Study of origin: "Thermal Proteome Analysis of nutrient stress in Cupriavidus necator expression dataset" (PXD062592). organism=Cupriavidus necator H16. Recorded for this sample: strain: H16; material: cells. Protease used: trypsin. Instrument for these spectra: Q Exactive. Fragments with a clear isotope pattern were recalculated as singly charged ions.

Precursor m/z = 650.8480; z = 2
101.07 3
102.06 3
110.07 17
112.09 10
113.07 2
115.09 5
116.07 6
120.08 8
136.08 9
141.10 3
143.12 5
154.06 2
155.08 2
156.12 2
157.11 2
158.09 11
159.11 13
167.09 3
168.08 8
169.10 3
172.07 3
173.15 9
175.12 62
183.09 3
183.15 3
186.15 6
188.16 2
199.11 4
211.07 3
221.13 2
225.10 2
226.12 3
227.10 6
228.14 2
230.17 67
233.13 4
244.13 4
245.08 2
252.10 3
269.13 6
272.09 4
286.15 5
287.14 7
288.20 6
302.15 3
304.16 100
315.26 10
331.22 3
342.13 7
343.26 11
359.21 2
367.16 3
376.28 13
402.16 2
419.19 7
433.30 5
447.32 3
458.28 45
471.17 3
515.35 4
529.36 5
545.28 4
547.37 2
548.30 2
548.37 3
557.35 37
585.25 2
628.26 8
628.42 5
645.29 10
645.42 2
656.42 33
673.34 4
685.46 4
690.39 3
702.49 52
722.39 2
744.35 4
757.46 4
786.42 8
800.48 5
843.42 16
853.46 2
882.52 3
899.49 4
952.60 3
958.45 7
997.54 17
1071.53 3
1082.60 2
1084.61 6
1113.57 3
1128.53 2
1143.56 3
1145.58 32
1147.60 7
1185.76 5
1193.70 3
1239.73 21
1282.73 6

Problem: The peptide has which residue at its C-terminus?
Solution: R = arginine.

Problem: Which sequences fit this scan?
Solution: (+229.16)-LDVVPEDER, very strong, 99%

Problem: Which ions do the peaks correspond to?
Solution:
102.06: imm. E
112.09: imm. R-NH3
157.11: y1-H2O
158.09: y1-NH3
175.12: y1
199.11: internal-PE-CO
227.10: internal-PE
230.17: cleaved tag
245.08: internal-ED
286.15: y2-H2O
287.14: y2-NH3
304.16: y2
315.26: a1
342.13: internal-PED
343.26: b1
402.16: y3-NH3
419.19: y3
458.28: b2
471.17: internal-PEDE
529.36: a3
557.35: b3
628.26: y5-NH3
628.42: a4
645.29: y5
656.42: b4
744.35: y6
843.42: y7
882.52: b6
958.45: y8
997.54: b7

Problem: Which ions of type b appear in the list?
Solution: b1, b2, b3, b4, b6 and b7.

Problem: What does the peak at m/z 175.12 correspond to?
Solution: The peak at m/z 175.12 is assigned to y1, which represents the last residue (R), charge 1+.

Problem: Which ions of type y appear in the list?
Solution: y1, y2, y3, y5, y6, y7 and y8.

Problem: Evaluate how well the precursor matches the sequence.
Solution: The error is -4.5 ppm relative to the theoretical m/z of 650.8509.